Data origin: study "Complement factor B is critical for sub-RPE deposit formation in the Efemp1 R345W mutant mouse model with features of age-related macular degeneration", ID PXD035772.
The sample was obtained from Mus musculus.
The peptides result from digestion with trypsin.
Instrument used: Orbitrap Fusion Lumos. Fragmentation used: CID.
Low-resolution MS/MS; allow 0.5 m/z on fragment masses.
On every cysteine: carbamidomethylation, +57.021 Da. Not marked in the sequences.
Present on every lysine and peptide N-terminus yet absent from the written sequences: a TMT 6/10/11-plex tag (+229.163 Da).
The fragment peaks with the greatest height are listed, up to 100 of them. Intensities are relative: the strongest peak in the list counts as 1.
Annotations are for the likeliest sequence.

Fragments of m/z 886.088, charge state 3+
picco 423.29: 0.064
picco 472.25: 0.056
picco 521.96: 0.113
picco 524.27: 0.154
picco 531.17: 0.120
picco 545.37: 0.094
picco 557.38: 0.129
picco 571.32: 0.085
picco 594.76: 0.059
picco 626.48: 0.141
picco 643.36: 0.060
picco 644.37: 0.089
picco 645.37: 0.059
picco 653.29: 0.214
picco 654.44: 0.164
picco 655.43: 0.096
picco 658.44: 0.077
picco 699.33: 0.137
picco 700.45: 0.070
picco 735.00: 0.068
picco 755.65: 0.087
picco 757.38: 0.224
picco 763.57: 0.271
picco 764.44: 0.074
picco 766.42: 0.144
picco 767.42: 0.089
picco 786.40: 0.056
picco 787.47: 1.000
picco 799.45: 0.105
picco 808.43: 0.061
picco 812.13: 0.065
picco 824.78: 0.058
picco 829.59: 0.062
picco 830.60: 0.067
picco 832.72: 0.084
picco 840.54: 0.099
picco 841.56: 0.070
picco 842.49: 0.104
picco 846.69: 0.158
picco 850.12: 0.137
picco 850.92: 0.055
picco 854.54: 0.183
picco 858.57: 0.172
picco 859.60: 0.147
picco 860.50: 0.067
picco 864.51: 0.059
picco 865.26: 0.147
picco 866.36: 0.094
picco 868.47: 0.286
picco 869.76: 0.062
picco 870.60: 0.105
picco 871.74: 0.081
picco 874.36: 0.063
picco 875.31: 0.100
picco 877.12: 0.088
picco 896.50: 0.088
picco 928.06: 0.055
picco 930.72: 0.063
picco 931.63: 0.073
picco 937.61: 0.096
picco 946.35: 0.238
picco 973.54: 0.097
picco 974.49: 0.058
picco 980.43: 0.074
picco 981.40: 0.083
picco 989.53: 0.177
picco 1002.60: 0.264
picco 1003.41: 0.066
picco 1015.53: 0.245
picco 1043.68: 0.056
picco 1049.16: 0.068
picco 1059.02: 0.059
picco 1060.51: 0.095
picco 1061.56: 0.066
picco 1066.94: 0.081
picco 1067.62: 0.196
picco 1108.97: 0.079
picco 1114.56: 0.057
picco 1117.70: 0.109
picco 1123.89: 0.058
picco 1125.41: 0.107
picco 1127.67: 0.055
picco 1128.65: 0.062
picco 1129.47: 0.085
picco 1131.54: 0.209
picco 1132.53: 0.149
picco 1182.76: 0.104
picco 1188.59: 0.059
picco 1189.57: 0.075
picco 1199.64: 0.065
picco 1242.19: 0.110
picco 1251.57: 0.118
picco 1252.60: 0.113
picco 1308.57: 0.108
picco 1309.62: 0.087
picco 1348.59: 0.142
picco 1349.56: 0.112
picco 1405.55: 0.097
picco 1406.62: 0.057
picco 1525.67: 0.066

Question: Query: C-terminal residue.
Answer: Residue: arginine (R).

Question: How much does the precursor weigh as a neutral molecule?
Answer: 2655.242 Da, obtained as 3 × (m/z − 1.00728).

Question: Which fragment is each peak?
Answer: y3 = 423.29, b2 = 472.25, y4 = 524.27, b3 = 571.32, y11^2 = 626.48, y5 = 653.29, b5 = 699.33, b5 13C = 700.45, y13^2 = 735.00, y14^2 = 763.57, y6 = 766.42, y6 13C = 767.42, b14-H2O^2 = 786.40, y16^2 = 842.49, b16^2 = 896.50, b7 = 973.54, b7 13C = 974.49, y8 = 980.43, b18^2 = 1002.60, b8 = 1060.51, b8 13C = 1061.56, b19^2 = 1066.94, b9-NH3 = 1114.56, b20^2 = 1117.70, b9 = 1131.54, b9 13C = 1132.53, b10 = 1188.59, y11 = 1251.57, y11 13C = 1252.60, y12 = 1308.57, y12 13C = 1309.62, b11 = 1348.59, b11 13C = 1349.56, b12 = 1405.55, b12 13C = 1406.62, y14 = 1525.67

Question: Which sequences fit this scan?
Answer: IEVGACNSAGCGPSSDVIETFTR
Certainty: 99%
Lower-ranked matches: none found